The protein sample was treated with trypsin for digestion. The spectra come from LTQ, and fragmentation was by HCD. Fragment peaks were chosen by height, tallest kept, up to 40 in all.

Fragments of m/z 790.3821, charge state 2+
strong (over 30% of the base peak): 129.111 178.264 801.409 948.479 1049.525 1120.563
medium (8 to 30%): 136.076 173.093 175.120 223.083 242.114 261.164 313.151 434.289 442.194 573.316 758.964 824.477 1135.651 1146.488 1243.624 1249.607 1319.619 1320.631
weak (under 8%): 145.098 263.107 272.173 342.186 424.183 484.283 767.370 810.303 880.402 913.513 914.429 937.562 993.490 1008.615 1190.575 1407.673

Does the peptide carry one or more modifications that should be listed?
No, nothing to report.

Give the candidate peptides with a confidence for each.
TASAEATFPMPGFPR
Confidence in the match: 0.99

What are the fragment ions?
- y1+ +R, 175.12
- y2+ +P, 272.17
- y5+ +PGF, 573.32
- y7+ +PM, 801.41
- y8+ +F, 948.48
- y9+ +T, 1049.53
- y10+ +A, 1120.56
- y11+ +E, 1249.61
- y13+ +SA, 1407.67
- b2+ +TA, 173.09
- b3-H2O+, 242.11
- b4-H2O+, 313.15
- b5-H2O+, 442.19
- a2+, 145.10

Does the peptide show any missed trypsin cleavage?
It has none.

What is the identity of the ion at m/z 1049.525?
You are looking at y9+ at m/z 1049.525, which corresponds to the last 9 residues (TFPMPGFPR), charge 1+.

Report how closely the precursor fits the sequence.
Calc. m/z 790.3823, error -0.3 ppm.